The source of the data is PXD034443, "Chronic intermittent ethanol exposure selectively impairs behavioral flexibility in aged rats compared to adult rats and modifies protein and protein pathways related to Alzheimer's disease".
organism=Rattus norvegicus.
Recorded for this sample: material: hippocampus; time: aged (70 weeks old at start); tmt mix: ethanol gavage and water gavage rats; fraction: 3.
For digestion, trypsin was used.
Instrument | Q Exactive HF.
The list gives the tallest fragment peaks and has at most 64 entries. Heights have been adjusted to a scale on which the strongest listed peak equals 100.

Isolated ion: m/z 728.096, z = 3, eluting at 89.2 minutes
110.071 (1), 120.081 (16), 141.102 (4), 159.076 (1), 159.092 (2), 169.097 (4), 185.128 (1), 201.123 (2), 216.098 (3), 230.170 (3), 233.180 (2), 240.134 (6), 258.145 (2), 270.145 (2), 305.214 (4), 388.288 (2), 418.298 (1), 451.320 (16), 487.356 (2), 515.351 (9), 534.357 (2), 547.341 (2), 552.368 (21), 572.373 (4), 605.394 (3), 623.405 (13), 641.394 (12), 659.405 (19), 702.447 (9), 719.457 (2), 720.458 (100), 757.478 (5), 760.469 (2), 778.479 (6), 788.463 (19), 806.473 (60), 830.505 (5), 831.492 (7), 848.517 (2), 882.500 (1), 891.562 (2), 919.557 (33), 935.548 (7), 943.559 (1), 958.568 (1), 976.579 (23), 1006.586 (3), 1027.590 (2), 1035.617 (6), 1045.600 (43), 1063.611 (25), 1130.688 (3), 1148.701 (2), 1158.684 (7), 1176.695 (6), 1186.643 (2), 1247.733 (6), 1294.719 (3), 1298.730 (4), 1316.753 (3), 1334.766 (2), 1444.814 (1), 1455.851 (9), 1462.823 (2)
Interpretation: (tmtpro)-PIGSFLGSLASQPATK(tmtpro)
Conf.: highly likely, 95%
Lower-ranked matches: none close
PTMs: a TMTpro tag on the N-terminus and a TMTpro tag on K16 | Formula: C87[13C]14H166N20[15N]4O28 | Theoretical neutral mass: 2181.2654 Da | Share of listed intensity explained: 92% | Bonds covered: 14 of 15 | Organism: Rattus norvegicus | Residues the ladder does not order: P1-I2
Fragment ions: imm. F at 120.08; int PA-CO at 141.10; int AS at 159.08; int PA at 169.10; int LA at 185.13; int SL at 201.12; int SQ at 216.10; int IGS-H2O at 240.13; int IGS at 258.15; int PAT at 270.15; intact tag at 305.21; y1 at 451.32; a2 at 487.36; b2 at 515.35; y2-H2O at 534.36; y2 at 552.37; b3 at 572.37; y3-H2O at 605.39; y3 at 623.41; b4-H2O at 641.39; b4 at 659.41; y4-H2O at 702.45; y4 at 720.46; a5 at 778.48; b5-H2O at 788.46; b5 at 806.47; y5-H2O at 830.51; y5-NH3 at 831.49; y5 at 848.52; y15-NH3++ at 882.50; a6 at 891.56; b6 at 919.56; y6 at 935.55; b7-H2O at 958.57; b7 at 976.58; y7 at 1006.59; a8 at 1035.62; b8-H2O at 1045.60; b8 at 1063.61; a9 at 1148.70; b9-H2O at 1158.68; b9 at 1176.70; b10 at 1247.73; b11-H2O at 1316.75; b11 at 1334.77; b12-H2O at 1444.81; b12 at 1462.82